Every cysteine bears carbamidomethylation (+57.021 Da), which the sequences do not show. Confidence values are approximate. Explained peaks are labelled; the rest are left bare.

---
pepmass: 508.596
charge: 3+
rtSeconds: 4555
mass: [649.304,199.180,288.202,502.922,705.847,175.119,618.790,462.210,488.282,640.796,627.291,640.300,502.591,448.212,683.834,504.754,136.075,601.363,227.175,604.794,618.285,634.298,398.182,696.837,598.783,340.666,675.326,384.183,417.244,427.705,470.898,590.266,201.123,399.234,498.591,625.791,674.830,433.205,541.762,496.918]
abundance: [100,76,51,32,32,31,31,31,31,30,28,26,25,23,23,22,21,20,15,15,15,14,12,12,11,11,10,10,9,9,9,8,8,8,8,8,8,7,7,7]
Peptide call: unidentified
Measured neutral mass: 1522.766 Da

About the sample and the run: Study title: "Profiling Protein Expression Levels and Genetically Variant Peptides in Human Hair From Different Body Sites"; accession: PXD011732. The specimen is from Homo sapiens. Peptides were produced with trypsin as the protease. Fragment spectra were generated by HCD and measured on Q Exactive.